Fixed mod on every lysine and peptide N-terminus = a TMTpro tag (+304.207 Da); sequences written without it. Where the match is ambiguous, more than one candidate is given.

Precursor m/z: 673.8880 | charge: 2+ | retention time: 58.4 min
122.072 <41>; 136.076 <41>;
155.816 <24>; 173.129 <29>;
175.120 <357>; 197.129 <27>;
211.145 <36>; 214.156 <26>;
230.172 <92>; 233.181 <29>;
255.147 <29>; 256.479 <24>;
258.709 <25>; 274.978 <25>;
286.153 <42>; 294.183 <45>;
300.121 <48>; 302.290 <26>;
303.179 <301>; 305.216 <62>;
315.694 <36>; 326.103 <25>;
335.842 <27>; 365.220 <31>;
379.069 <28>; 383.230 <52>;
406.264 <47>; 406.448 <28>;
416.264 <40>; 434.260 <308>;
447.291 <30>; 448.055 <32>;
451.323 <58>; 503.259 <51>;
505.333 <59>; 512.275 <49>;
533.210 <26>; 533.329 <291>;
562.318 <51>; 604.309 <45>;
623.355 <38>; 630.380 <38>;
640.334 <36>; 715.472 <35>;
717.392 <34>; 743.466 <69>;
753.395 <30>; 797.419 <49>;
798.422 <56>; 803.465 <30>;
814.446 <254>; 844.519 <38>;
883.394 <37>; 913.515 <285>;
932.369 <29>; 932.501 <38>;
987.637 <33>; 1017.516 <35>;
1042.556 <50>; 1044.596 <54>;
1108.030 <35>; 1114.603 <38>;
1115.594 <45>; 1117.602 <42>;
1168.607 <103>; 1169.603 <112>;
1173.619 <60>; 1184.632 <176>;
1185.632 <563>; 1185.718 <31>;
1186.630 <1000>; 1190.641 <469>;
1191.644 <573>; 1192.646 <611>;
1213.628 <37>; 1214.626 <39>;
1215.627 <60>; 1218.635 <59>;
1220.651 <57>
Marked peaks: 175.120 [y1 +R], 303.179 [y2 +Q], 503.259 [y4 +AE], 604.309 [y5 +T], 717.392 [y6 +L], 814.446 [y7 +P], 913.515 [y8 +V], 434.260 [b1 +E], 533.329 [b2 +V], 630.380 [b3 +P], 743.466 [b4 +L], 844.519 [b5 +T], 1044.596 [b7 +AE], 286.153 [y2-17], 797.419 [y7-17], 406.264 [a1], 505.333 [a2], 715.472 [a4], 383.230 [int PLTA], 512.275 [int PLTAE], 640.334 [int PLTAEQ], 305.216 [whole tag]
Ranking:
1. EVPLTAEQR: 0.99
Modified residues: only the fixed ones | Theoretical neutral mass: 1345.7526 Da | Precursor error: +6.5 ppm | Neutral mass: 1345.761 Da

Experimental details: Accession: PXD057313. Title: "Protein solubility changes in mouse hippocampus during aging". The sample derives from Mus musculus. The study examines how protein solubility changes in the mouse hippocampus during aging, profiling soluble and insoluble protein fractions. Samples from different ages and fractions were labelled with 18-plex TMT, pooled, and fractionated by basic pH reverse phase chromatography, so each run holds all conditions. Recorded for this sample: run type: fraction series; material: hippocampus; fraction: 27. Digestion protease: trypsin. Instrument = Orbitrap Exploris 480; fragmentation = HCD.